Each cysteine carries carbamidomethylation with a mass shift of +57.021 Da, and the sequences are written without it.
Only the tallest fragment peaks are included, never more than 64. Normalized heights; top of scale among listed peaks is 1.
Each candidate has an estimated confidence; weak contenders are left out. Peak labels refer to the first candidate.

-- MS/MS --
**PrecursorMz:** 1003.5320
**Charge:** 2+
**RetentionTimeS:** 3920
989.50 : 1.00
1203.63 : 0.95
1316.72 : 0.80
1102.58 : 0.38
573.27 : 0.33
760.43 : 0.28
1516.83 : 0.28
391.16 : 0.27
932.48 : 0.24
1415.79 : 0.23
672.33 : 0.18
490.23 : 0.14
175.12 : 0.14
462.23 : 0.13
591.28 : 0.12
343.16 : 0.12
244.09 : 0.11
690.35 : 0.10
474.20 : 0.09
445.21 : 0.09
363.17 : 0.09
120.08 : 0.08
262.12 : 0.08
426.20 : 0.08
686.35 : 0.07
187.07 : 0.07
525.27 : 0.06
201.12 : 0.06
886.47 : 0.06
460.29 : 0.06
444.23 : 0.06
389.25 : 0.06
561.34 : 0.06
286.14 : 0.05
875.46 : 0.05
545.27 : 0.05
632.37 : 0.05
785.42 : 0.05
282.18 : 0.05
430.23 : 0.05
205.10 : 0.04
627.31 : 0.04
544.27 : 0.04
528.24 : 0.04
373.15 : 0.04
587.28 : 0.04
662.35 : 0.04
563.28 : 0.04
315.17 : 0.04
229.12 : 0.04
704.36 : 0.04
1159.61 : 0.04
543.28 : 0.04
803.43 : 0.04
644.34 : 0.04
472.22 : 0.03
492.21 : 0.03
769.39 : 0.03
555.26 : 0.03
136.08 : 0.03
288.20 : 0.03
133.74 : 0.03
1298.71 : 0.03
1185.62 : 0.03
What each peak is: 175.12 (y1) | 288.20 (y2) | 389.25 (y3) | 460.29 (y4) | 561.34 (y5) | 632.37 (y6) | 760.43 (y7) | 875.46 (y8) | 932.48 (y9) | 989.50 (y10) | 1102.58 (y11) | 1203.63 (y12) | 1316.72 (y13) | 1415.79 (y14) | 1516.83 (y15) | 205.10 (b2) | 262.12 (b3) | 391.16 (b4) | 490.23 (b5) | 591.28 (b6) | 690.35 (b7) | 803.43 (b8) | 543.28 (y11-NH3^2) | 1185.62 (y12-H2O) | 1298.71 (y13-H2O) | 373.15 (b4-H2O) | 472.22 (b5-H2O) | 573.27 (b6-H2O) | 672.33 (b7-H2O) | 785.42 (b8-H2O) | 886.47 (b9-H2O) | 363.17 (a4) | 462.23 (a5) | 563.28 (a6) | 662.35 (a7) | 187.07 (internal-GE) | 201.12 (internal-VT) | 229.12 (internal-EV) | 244.09 (internal-DQ) | 286.14 (internal-GEV) | 343.16 (internal-GGEV) | 120.08 (immonium F)
Proposed peptide: FGGEVTVITLGGDQATATIR
How sure: very strong, 99%
Molecular formula: C87H144N24O30
Monoisotopic mass: 2005.0480 Da
Precursor error: +0.7 ppm
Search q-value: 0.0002
Observed mass: 2005.049 Da
Residues whose order the peaks leave open: F1-G2

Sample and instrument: Proteins were cut into peptides with trypsin. Fragmentation: HCD; instrument: Orbitrap Exploris 480.